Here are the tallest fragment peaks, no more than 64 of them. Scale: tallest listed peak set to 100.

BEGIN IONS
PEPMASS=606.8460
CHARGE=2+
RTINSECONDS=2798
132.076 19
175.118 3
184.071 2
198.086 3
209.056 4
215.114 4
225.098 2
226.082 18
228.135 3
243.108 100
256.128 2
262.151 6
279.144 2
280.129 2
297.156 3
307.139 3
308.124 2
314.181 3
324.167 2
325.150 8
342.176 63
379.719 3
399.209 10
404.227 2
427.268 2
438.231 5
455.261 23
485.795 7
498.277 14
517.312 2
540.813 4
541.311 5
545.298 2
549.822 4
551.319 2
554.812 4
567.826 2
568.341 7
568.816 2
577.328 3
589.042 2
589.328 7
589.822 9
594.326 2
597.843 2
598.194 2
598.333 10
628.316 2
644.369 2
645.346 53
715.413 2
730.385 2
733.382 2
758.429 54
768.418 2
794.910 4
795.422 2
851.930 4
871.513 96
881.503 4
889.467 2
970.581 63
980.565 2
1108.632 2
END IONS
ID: NQVLIFVHSR
Estimated confidence: almost certain
Molecular formula: C55H89N17O14
Theoretical neutral mass: 1211.6775 Da
Matched intensity: 85%
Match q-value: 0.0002
Organism: Schizosaccharomyces pombe
Stretches of unproven order: none
Fragment annotation:
175.118	y1
215.114	a2
225.098	b2-H2O
226.082	b2-NH3
228.135	int QV
243.108	b2
262.151	y2
314.181	a3
324.167	b3-H2O
325.150	b3-NH3
342.176	b3
379.719	y6 2+
399.209	y3
427.268	a4
438.231	b4-NH3
455.261	b4
485.795	y8 2+
498.277	y4
540.813	y9-H2O 2+
541.311	y9-NH3 2+
549.822	y9 2+
551.319	b5-NH3
568.341	b5
597.843	parent-H2O 2+
598.333	parent-NH3 2+
628.316	y5-NH3
645.346	y5
715.413	b6
758.429	y6
871.513	y7
970.581	y8

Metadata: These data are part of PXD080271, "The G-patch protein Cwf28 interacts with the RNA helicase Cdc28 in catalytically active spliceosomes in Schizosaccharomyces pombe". Material from Schizosaccharomyces pombe was analysed. The study asks which proteins associate with the essential fission yeast G-patch protein Cwf28, to place it within the spliceosome. Native Cwf28-containing complexes were isolated by tandem affinity purification from a TAP-tagged strain and identified by LC-MS/MS. Two biological replicates were each measured in technical duplicate, with no control pulldown. The sample: strain: h- cwf28-TAP::KanMX4; genotype: Cwf28 C-terminally TAP-tagged; material: tandem affinity purification eluate from cells; treatment: bait: Cwf28-TAP; medium: YE + 5S, 32 °C; extract: tandem affinity purification, tryptic digest. The protease here was trypsin. Peptides were fragmented with HCD and the spectra were recorded on LTQ Orbitrap Elite.